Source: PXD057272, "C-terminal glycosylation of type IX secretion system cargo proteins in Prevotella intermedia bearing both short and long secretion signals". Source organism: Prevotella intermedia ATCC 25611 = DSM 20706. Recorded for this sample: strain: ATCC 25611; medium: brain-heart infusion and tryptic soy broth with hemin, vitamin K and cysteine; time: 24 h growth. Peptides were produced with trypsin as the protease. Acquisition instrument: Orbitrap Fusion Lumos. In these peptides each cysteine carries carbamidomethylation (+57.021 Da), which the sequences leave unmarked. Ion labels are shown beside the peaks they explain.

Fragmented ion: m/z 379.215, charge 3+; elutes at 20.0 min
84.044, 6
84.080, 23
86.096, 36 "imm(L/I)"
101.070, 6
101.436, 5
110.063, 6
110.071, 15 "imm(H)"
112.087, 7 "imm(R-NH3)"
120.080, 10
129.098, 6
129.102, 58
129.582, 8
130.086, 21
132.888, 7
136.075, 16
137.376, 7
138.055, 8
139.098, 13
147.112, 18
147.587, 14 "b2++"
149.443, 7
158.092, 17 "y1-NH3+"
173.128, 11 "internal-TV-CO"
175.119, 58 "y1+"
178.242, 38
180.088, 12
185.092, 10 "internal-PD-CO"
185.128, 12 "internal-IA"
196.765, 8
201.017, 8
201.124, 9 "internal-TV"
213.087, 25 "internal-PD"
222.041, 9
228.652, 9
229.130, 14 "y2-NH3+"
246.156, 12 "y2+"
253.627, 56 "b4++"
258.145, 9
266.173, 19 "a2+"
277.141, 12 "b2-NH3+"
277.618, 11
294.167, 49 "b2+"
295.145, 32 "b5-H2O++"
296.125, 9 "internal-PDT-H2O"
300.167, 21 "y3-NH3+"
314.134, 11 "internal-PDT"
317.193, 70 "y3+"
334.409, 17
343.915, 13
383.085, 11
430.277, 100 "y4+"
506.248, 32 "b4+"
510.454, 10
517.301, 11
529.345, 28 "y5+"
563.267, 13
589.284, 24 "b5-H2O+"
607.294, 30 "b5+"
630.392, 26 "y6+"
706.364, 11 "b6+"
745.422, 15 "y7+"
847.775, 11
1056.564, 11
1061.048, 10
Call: RHPDTVIAAR 0.99
Elemental formula: C48H82N18O14; Monoisotopic mass: 1134.6258 Da; Explained intensity: 64%; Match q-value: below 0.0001; Neutral mass: 1134.623 Da